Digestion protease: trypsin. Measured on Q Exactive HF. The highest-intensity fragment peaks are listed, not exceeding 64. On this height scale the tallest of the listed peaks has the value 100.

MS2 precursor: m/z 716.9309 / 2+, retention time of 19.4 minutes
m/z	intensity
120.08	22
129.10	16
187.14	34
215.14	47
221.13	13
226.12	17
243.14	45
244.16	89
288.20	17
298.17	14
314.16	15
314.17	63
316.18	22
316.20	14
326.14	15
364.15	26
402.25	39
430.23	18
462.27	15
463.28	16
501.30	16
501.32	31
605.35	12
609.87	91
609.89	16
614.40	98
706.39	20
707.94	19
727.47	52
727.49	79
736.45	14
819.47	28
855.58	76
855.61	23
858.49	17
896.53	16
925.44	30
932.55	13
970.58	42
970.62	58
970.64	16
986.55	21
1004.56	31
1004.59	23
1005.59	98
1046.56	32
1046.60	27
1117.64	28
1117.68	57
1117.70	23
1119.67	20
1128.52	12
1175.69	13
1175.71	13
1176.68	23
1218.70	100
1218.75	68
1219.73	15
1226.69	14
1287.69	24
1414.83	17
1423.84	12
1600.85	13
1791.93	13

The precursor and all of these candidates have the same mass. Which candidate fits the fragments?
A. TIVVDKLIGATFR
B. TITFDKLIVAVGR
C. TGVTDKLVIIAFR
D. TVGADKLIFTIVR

B fits best. Matched fragment ions of the b and y series: 3 for A, 14 for B, 1 for C and 2 for D.

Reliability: 0.99
Explained peaks:
y4 402.25
y5 501.32
y6 614.40
y7 727.49
y8 855.58
y9 970.62
y10 1117.68
y11 1218.70
y11++ 609.87
b2 215.14
b3 316.18
b6 706.39
b7 819.47
b8 932.55
b3-H2O 298.17
a2 187.14
internal-TFD 364.15
imm F 120.08